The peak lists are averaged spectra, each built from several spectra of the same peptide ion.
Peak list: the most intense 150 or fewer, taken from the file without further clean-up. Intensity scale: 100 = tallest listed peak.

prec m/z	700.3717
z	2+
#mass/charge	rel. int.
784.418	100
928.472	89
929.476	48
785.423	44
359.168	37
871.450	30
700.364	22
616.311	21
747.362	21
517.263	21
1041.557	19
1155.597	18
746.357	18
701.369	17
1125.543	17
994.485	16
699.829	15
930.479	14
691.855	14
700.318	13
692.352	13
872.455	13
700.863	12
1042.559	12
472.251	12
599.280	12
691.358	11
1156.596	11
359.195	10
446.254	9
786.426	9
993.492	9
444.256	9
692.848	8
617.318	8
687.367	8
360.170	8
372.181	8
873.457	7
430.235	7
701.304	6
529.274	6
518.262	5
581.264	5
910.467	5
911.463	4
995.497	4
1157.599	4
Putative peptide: MLNLGSPAVSAPSR
Posterior probability: 99%
Lower-ranked matches: none
Mods: none
Theoretical neutral mass: 1398.7289 Da
Explained intensity: 62%
Order not shown by the fragments: M1-L2, A8-V9, P12-R14
Peak assignments: [(359.168, "b3+"), (359.195, "y3+"), (360.170, "b3+ M+1"), (372.181, "internal-NLGS"), (430.235, "y4+"), (444.256, "a4+"), (472.251, "b4+"), (517.263, "y5+"), (518.262, "y5+ M+1"), (529.274, "b5+"), (599.280, "b6-NH3+"), (616.311, "b6+"), (617.318, "b6+ M+1"), (687.367, "y7+"), (691.358, "parent-H2O++"), (691.855, "parent-NH3++"), (692.352, "parent-NH3++ M+1"), (692.848, "parent-NH3++ M+2"), (700.364, "parent++"), (700.863, "parent++ M+1"), (701.369, "parent++ M+2"), (871.450, "y9+"), (872.455, "y9+ M+1"), (873.457, "y9+ M+2"), (910.467, "y10-H2O+"), (911.463, "y10-H2O+ M+1"), (928.472, "y10+"), (929.476, "y10+ M+1"), (930.479, "y10+ M+2"), (1155.597, "y12+"), (1156.596, "y12+ M+1"), (1157.599, "y12+ M+2")]

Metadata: The specimen is from Zea mays. Spectra were acquired by CID fragmentation.